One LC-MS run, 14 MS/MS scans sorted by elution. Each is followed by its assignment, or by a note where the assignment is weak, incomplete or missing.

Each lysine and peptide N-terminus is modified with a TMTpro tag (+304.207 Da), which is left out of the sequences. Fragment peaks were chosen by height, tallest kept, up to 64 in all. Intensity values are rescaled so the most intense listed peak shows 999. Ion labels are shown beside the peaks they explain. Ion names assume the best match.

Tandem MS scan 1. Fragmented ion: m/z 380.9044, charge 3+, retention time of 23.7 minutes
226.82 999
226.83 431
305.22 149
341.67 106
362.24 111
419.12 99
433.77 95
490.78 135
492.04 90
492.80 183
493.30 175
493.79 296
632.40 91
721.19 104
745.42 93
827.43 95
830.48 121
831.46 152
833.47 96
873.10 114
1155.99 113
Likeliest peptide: not identified

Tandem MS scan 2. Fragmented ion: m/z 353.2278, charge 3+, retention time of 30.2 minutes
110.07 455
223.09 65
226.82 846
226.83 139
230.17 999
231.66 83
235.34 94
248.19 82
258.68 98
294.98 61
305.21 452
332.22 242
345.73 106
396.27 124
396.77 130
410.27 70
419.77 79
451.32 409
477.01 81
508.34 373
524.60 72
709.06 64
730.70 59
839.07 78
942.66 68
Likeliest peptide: no peptide assigned

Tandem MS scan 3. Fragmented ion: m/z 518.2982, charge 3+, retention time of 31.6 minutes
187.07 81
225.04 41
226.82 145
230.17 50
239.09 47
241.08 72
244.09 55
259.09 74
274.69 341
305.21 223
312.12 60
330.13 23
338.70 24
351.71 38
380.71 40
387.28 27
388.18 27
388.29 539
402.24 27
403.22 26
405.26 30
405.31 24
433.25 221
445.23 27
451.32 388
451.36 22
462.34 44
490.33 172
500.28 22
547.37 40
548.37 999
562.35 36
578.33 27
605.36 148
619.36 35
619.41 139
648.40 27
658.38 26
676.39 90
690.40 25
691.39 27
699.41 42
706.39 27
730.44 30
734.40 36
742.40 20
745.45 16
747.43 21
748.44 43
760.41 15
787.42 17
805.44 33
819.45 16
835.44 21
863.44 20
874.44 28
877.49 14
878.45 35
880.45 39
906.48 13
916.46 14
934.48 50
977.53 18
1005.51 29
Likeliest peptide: no confident match

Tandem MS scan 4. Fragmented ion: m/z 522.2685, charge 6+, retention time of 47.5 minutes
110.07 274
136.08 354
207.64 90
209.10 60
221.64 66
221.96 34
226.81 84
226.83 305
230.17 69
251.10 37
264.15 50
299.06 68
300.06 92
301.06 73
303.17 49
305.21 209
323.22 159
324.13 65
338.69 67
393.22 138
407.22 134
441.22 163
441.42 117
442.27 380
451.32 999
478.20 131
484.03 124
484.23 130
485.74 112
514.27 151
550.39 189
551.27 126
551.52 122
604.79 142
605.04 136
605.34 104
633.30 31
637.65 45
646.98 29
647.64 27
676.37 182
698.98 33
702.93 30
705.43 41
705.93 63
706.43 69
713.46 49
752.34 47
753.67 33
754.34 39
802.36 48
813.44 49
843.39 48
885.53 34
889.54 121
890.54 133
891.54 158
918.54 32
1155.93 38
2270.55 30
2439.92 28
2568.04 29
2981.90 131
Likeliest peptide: not identified

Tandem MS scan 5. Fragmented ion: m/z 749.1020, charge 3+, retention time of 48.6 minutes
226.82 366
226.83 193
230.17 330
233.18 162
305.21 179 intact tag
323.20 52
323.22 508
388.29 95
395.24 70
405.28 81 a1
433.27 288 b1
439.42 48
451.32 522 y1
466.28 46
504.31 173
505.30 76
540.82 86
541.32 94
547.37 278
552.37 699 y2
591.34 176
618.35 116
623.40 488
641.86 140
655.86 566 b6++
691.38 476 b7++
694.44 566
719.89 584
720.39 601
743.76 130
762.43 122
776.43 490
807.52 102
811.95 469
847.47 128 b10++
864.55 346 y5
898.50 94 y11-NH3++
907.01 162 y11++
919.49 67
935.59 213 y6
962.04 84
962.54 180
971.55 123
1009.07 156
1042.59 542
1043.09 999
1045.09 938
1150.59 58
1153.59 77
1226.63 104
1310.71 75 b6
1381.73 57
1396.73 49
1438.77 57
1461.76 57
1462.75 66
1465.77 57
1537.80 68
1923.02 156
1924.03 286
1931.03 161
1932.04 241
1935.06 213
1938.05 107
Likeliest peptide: QNDSEKALAQTK
Match confidence: uncertain
Close rivals: QNDSEKALQATK (outside chance)
These differ by one swap of neighbours.

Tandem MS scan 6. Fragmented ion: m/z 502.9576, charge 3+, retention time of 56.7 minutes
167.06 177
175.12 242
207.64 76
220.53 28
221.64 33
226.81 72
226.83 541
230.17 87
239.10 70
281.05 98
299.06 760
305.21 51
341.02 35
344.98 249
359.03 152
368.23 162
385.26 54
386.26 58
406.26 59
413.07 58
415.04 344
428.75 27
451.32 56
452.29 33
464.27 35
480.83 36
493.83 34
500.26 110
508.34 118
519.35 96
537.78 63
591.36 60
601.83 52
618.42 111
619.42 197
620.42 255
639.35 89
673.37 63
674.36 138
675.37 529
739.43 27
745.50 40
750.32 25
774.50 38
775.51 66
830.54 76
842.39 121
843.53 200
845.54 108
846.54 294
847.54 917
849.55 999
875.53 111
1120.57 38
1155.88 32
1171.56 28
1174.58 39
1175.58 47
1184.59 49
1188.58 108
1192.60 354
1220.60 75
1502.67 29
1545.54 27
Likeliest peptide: unidentified

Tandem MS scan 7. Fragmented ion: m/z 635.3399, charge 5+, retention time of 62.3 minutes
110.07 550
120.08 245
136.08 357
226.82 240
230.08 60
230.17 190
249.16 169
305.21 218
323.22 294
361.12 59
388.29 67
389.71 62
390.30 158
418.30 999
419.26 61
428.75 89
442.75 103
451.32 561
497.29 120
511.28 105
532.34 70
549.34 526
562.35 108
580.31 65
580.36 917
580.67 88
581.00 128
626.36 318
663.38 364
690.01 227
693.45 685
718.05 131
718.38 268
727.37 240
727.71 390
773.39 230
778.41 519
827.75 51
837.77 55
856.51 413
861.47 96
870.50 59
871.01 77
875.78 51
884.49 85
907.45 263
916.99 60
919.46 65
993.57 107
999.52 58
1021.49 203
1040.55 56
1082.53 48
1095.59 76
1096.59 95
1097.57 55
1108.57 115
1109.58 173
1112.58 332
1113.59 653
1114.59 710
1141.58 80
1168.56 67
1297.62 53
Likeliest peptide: none found

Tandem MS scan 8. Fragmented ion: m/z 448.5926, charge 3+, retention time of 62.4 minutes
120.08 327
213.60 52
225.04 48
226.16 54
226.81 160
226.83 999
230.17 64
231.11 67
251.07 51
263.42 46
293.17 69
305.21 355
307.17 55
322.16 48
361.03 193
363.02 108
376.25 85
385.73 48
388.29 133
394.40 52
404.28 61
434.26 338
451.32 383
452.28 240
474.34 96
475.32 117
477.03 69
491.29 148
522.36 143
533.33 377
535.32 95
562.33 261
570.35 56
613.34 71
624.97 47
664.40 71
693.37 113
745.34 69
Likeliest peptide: unknown

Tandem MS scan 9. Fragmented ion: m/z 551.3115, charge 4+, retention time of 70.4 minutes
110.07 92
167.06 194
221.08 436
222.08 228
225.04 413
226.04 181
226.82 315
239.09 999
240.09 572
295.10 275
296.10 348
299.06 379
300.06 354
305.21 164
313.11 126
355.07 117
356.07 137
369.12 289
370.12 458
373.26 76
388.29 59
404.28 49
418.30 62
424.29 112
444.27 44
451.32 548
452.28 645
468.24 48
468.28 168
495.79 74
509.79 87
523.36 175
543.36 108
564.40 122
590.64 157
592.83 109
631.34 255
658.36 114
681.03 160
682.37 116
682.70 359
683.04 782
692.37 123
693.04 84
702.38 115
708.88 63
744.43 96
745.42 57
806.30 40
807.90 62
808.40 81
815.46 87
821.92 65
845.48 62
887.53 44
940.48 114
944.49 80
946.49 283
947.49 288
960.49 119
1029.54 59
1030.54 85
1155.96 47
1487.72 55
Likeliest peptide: unassigned

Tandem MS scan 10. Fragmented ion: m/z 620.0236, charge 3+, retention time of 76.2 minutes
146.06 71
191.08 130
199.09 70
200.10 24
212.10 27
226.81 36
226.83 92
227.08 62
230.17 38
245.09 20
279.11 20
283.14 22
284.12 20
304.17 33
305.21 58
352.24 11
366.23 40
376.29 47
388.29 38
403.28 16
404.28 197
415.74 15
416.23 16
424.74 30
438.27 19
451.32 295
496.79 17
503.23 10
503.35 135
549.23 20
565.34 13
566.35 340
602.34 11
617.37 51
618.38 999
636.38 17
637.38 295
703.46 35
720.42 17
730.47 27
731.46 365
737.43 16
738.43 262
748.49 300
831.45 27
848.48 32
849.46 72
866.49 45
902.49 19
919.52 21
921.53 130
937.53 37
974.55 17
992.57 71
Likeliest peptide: no confident match

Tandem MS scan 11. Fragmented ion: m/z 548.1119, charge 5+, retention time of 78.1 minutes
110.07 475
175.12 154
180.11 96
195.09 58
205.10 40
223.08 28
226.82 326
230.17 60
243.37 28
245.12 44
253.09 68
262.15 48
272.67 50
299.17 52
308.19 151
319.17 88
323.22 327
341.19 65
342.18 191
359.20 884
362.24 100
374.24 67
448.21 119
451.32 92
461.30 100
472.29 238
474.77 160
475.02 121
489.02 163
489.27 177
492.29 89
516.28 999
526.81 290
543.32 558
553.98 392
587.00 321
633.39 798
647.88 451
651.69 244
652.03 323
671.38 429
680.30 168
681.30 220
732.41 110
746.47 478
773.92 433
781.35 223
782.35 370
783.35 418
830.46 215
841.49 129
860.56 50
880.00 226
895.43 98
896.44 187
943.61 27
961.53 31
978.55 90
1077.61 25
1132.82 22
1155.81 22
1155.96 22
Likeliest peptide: none found
Several fragments fit a peptide of similar m/z: GVTAIITMTESGR, 3+, precursor 547.30. Ions: y1 175.12, y3 319.17, y4 448.21, b2 461.30, b4 633.39, y6 680.30, b5 746.47, y7 781.35

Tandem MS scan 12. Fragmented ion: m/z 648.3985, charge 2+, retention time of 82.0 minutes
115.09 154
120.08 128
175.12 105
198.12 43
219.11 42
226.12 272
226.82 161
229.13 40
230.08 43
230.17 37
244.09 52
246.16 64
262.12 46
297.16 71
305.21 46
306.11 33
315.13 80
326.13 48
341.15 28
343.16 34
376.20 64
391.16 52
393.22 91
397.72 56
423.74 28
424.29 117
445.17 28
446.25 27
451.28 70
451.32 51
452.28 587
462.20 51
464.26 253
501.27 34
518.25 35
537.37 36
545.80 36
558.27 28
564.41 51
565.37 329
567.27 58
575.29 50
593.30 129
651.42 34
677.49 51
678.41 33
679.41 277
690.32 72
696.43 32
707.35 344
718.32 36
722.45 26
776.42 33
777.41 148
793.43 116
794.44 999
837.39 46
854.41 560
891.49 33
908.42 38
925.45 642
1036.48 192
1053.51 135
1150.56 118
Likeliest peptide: not identified
Several fragments fit a peptide of similar m/z: FLNDPQAFNEAFAR, 3+, precursor 648.67. Ions: y1 175.12, y2 246.16, y3 393.22, y4 464.26, b2 565.37, y5 593.30, b3 679.41, y6 707.35, b4 794.44, y7 854.41, b5 891.49, y8 925.45, y9 1053.51, y10 1150.56

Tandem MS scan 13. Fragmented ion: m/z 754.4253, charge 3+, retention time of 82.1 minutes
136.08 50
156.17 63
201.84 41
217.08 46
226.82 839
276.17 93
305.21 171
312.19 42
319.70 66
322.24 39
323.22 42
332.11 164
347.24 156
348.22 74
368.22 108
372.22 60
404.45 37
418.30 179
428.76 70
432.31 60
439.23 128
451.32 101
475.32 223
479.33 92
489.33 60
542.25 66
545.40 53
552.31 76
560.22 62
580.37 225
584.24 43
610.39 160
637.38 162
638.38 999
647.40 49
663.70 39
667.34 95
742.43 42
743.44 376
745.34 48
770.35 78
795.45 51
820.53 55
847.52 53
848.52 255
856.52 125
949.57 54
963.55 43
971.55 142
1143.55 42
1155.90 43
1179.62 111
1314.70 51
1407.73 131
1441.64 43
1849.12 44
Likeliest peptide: not identified

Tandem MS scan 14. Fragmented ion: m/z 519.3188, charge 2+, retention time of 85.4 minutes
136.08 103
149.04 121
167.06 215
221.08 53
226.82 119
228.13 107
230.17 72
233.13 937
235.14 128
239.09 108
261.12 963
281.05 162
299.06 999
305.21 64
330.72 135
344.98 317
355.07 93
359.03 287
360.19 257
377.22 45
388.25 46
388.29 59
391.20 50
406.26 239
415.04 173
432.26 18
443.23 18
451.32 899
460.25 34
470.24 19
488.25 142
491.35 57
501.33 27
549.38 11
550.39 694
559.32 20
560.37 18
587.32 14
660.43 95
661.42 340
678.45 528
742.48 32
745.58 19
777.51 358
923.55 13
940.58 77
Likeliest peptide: none found

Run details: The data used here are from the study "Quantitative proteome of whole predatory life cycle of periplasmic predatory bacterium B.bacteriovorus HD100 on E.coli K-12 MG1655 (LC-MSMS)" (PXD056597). Sample source (organism): Bdellovibrio bacteriovorus HD100. Sample details: strain: HD100 and K-12 MG1655; material: cell pellet; genotype: wild type; medium: Ca/HEPES buffer. For digestion, trypsin was used. Run on Orbitrap Fusion Lumos.